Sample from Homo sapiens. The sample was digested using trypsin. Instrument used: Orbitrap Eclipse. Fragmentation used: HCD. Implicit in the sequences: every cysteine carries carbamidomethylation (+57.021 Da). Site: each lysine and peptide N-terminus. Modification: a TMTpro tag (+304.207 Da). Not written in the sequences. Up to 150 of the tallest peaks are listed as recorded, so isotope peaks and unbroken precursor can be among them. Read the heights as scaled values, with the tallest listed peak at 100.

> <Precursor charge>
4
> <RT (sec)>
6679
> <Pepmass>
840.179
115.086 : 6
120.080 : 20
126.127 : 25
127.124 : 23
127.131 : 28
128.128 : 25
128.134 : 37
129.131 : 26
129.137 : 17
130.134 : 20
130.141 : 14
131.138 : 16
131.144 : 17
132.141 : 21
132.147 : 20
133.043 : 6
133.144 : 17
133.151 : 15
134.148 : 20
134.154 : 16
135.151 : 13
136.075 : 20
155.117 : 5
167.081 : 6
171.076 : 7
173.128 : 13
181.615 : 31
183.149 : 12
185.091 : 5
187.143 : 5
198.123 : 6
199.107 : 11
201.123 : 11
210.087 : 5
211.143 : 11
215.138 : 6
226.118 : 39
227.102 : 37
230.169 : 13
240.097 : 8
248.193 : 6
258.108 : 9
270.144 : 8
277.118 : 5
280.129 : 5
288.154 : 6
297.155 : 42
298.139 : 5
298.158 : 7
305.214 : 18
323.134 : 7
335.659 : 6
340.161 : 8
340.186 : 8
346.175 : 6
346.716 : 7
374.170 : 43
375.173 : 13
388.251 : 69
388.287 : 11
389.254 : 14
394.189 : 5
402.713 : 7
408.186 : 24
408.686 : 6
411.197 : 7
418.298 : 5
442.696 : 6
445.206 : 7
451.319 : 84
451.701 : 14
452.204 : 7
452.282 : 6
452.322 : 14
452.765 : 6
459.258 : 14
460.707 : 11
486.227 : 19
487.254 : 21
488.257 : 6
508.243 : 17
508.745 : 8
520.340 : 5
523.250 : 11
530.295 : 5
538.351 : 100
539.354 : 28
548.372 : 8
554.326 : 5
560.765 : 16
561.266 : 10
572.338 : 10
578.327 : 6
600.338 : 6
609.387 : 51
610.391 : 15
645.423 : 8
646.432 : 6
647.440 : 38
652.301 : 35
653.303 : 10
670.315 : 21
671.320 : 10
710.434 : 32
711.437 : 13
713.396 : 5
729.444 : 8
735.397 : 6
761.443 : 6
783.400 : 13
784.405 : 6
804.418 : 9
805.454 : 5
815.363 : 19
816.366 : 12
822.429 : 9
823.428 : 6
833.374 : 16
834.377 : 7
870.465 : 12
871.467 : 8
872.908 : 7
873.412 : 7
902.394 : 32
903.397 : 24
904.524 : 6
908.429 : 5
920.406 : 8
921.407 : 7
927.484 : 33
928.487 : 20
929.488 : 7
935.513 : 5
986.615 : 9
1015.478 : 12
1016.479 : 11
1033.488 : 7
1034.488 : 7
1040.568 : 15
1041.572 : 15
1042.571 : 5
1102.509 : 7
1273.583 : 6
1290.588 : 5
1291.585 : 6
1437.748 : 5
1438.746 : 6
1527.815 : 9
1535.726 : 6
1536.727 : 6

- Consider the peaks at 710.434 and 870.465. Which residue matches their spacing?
  Delta = 160.031; match: cysteine (C) with carbamidomethylation (residue mass 160.031).

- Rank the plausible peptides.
    T(+79.97)PSYSISSTLNPQAPEFILGCTASK | 0.99

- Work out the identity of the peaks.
  120.080 imm. F | 126.127 tag reporter | 127.124 tag reporter | 127.131 tag reporter | 128.128 tag reporter | 128.134 tag reporter | 129.131 tag reporter | 129.137 tag reporter | 130.134 tag reporter | 130.141 tag reporter | 131.138 tag reporter | 131.144 tag reporter | 132.141 tag reporter | 132.147 tag reporter | 133.043 imm. C(cam) | 133.144 tag reporter | 133.151 tag reporter | 134.148 tag reporter | 134.154 tag reporter | 135.151 tag reporter | 136.075 imm. Y | 167.081 internal-PS-H2O | 173.128 internal-SI-CO | 185.091 internal-PS | 187.143 internal-TL-CO | 198.123 internal-PQ-CO | 199.107 internal-PE-CO | 201.123 internal-SI | 215.138 internal-TL | 226.118 internal-PQ | 227.102 internal-PE | 270.144 internal-SIS-H2O | 277.118 internal-EF | 280.129 internal-APE-H2O | 288.154 internal-SIS | 297.155 internal-PQA | 298.139 internal-APE | 298.158 internal-PQA isotope | 305.214 tag ion | 340.161 internal-NPQ | 346.716 y_4-H2O++ | 374.170 internal-PEF | 375.173 internal-PEF isotope | 411.197 internal-NPQA | 445.206 internal-APEF | 451.319 y_1+ | 486.227 b_1+ | 487.254 internal-PEFI | 488.257 internal-PEFI isotope | 520.340 y_2-H2O+ | 523.250 internal-PQAPE | 538.351 y_2+ | 539.354 y_2+ isotope | 572.338 b_3-H3PO4+ | 600.338 internal-PEFIL | 609.387 y_3+ | 610.391 y_3+ isotope | 652.301 b_3-H2O+ | 653.303 b_3-H2O+ isotope | 670.315 b_3+ | 671.320 b_3+ isotope | 710.434 y_4+ | 711.437 y_4+ isotope | 735.397 b_4-H3PO4+ | 815.363 b_4-H2O+ | 816.366 b_4-H2O+ isotope | 822.429 b_5-H3PO4+ | 823.428 b_5-H3PO4+ isotope | 833.374 b_4+ | 834.377 b_4+ isotope | 870.465 y_5+ | 871.467 y_5+ isotope | 902.394 b_5-H2O+ | 903.397 b_5-H2O+ isotope | 920.406 b_5+ | 921.407 b_5+ isotope | 927.484 y_6+ | 928.487 y_6+ isotope | 929.488 y_6+ 2nd isotope | 935.513 b_6-H3PO4+ | 1015.478 b_6-H2O+ | 1016.479 b_6-H2O+ isotope | 1033.488 b_6+ | 1034.488 b_6+ isotope | 1040.568 y_7+ | 1041.572 y_7+ isotope | 1042.571 y_7+ 2nd isotope | 1102.509 b_7-H2O+ | 1290.588 b_9-H2O+ | 1291.585 b_9-H2O+ isotope | 1437.748 b_11-H3PO4+ | 1438.746 b_11-H3PO4+ isotope | 1535.726 b_11+ | 1536.727 b_11+ isotope

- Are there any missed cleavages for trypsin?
  No missed sites.